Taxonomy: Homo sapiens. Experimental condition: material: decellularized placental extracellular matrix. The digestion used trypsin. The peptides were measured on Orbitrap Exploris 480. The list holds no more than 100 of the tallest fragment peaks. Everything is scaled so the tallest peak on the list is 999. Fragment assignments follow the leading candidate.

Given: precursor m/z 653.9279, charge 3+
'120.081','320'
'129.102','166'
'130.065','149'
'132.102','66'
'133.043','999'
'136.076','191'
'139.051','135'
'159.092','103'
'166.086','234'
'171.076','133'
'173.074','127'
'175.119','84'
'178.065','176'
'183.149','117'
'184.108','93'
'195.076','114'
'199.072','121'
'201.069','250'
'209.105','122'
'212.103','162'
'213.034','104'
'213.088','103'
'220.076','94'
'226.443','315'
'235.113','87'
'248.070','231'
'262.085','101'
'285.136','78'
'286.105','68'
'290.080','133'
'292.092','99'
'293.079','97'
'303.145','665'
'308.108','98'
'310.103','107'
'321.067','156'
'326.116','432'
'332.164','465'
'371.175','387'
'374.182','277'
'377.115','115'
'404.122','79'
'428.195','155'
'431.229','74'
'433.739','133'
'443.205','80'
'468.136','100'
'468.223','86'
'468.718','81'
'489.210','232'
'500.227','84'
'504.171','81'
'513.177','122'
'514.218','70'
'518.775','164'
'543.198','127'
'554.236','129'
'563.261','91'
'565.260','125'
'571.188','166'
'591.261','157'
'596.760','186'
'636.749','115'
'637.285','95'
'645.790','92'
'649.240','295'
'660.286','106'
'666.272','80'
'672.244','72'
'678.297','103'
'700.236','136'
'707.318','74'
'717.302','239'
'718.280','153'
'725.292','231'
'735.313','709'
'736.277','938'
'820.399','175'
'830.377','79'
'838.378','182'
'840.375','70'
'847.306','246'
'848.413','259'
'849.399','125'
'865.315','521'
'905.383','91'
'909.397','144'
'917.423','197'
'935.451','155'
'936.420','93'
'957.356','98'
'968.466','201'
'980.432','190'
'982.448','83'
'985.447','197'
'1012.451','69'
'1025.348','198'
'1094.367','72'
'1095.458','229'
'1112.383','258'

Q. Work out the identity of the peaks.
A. 166.09 y1, 303.15 y2, 374.18 y3, 489.21 y4, 649.24 y5, 736.28 y6, 865.32 y7, 1025.35 y8, 513.18 y8++, 1112.38 y9, 371.18 b3, 428.20 b4, 591.26 b5, 678.30 b6, 735.31 b7, 1095.46 b10, 285.14 y2-H2O, 847.31 y7-H2O, 504.17 y8-H2O++, 1094.37 y9-H2O, 660.29 b6-H2O, 717.30 b7-H2O, 830.38 b8-H2O, 917.42 b9-H2O, 133.04 a1, 707.32 a7, 209.11 int AH, 220.08 int SC[Carbamidomethyl]-CO, 248.07 int SC[Carbamidomethyl], 262.09 int C[Carbamidomethyl]E-CO, 290.08 int C[Carbamidomethyl]E, 377.12 int SC[Carbamidomethyl]E, 431.23 int PIGY, 120.08 immonium F, 136.08 immonium Y

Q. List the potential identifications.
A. C[Carbamidomethyl]PIGYSGLSC[Carbamidomethyl]ESC[Carbamidomethyl]DAHF 99%